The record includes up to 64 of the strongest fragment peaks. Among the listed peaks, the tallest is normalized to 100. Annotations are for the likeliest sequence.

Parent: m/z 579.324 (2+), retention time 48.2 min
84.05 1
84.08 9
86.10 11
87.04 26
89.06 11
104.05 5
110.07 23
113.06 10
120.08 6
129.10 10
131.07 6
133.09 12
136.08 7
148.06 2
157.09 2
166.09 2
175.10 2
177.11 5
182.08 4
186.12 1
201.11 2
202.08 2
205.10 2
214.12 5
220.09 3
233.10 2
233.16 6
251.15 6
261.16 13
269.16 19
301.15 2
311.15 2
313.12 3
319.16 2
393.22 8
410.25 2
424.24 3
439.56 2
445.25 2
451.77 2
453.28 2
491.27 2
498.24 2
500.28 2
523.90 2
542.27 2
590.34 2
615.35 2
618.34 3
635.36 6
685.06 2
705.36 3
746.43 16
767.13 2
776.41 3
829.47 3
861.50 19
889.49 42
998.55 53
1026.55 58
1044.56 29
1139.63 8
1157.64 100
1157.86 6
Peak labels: 84.05: E-H2O immonium, 84.08: K-NH3 immonium, 86.10: L/I immonium, 110.07: H immonium, 136.08: Y immonium, 251.15: y2-H2O, 269.16: y2, 445.25: b7²⁺, 453.28: y4, 705.36: b5, 776.41: b6, 861.50: a7, 889.49: b7, 998.55: a8, 1026.55: b8, 1157.64: p
Match: KRYQEALHL
Estimated confidence: strong
Modifications: none | Chemical formula: C52H84N16O14 | Calculated monoisotopic mass: 1156.6353 Da | Intensity explained: 59% | Bond coverage: 4 of 8 | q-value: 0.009 | Neutral mass: 1156.633 Da | Residues the ladder does not order: K1-E5

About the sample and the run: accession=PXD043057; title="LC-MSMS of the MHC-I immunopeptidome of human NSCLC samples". Species of origin: Homo sapiens. Sample details: material: lung tumor tissue; clinical group: non-small cell lung carcinoma; extract: MHC class I immunoprecipitation (W6/32), eluted peptides. Protease: none. Note that the instrument was orbitrap.